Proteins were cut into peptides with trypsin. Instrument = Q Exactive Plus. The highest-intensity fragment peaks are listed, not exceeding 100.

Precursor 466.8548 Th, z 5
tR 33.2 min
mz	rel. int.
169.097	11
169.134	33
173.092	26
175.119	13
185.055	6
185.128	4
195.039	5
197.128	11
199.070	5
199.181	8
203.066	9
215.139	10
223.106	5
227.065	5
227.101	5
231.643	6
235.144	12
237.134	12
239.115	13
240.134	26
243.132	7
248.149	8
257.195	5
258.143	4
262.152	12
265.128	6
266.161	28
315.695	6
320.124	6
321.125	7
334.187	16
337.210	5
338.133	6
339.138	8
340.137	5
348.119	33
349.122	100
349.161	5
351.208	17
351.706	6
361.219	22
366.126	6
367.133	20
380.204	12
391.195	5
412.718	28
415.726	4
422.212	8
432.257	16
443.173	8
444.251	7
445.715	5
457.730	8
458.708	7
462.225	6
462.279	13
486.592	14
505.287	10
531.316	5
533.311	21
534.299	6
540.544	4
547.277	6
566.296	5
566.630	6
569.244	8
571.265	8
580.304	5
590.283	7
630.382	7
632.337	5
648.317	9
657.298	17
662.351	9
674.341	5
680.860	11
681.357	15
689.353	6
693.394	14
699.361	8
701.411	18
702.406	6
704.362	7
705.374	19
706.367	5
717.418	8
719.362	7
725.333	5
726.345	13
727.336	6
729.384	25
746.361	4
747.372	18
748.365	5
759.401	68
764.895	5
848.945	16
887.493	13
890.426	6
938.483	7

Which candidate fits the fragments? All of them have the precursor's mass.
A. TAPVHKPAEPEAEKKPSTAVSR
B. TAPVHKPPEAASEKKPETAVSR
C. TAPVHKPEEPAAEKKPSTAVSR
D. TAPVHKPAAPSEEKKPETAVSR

D, namely TAPVHKPAAPSEEKKPETAVSR.

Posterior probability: 99%
What each peak is: 173.092 [b2] | 175.119 [y1] | 240.134 [int(PAA)] | 262.152 [y2] | 334.187 [int(PVH)] | 361.219 [y3] | 380.204 [y7^2+] | 432.257 [y4] | 444.251 [y8^2+] | 462.279 [int(PVHK)] | 486.592 [y13^3+] | 566.296 [y16^3+] | 566.630 [y16^3+ isotope] | 662.351 [y6] | 680.860 [y12^2+] | 681.357 [y12^2+ isotope] | 729.384 [y13^2+] | 759.401 [y7] | 764.895 [y14^2+] | 848.945 [y16^2+] | 887.493 [y8]